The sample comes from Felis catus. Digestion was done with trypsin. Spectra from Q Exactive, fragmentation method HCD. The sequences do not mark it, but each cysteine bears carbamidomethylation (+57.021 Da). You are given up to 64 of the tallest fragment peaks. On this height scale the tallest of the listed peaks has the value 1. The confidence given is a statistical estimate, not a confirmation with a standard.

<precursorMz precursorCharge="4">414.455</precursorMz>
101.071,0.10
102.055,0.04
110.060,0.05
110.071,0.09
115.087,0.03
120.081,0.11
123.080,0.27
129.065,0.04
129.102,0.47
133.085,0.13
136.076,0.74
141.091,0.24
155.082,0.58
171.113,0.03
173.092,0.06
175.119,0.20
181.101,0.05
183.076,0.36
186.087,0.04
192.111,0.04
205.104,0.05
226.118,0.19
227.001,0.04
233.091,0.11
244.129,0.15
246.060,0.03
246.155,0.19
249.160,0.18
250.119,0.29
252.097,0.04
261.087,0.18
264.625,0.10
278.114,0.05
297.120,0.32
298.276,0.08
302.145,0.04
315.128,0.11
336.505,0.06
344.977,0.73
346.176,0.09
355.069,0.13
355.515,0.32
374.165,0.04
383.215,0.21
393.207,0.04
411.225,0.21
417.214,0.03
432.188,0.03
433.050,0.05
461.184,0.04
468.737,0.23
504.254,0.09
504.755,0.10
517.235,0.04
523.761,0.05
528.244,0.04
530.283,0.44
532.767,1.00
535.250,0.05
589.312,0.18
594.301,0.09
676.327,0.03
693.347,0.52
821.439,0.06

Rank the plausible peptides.
1) EANYIGADKYFHAR (very high)

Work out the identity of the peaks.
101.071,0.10 int. GA-CO
102.055,0.04 a1+
110.060,0.05 ?
110.071,0.09 immonium H
115.087,0.03 ?
120.081,0.11 immonium F
123.080,0.27 ?
129.065,0.04 int. GA
129.102,0.47 ?
133.085,0.13 ?
136.076,0.74 immonium Y
141.091,0.24 ?
155.082,0.58 ?
171.113,0.03 int. IG
173.092,0.06 a2+
175.119,0.20 y1+
181.101,0.05 ?
183.076,0.36 b2-H2O+
186.087,0.04 int. AN
192.111,0.04 y3++
205.104,0.05 ?
226.118,0.19 ?
227.001,0.04 ?
233.091,0.11 ?
244.129,0.15 int. DK
246.060,0.03 ?
246.155,0.19 y2+
249.160,0.18 ?
250.119,0.29 int. NY-CO
252.097,0.04 ?
261.087,0.18 ?
264.625,0.10 ?
278.114,0.05 int. NY
297.120,0.32 b3-H2O+
298.276,0.08 ?
302.145,0.04 ?
315.128,0.11 b3+
336.505,0.06 y8+++
344.977,0.73 ?
346.176,0.09 ?
355.069,0.13 ?
355.515,0.32 y9+++
374.165,0.04 ?
383.215,0.21 y3+
393.207,0.04 y10+++
411.225,0.21 y6++
417.214,0.03 ?
432.188,0.03 ?
433.050,0.05 ?
461.184,0.04 ?
468.737,0.23 y7++
504.254,0.09 y8++
504.755,0.10 y8++ M+1
517.235,0.04 ?
523.761,0.05 y9-H2O++
528.244,0.04 ?
530.283,0.44 y4+
532.767,1.00 y9++
535.250,0.05 ?
589.312,0.18 y10++
594.301,0.09 ?
676.327,0.03 y5-NH3+
693.347,0.52 y5+
821.439,0.06 y6+

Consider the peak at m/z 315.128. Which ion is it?
The ion at m/z 315.128 is b3+, corresponding to the first 3 residues (EAN), charge 1+.

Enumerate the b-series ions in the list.
b3.

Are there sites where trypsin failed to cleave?
After K9; 1 in total.

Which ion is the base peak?
The signal at m/z 532.767 corresponds to y9++, namely the last 9 residues (GADKYFHAR), charge 2+.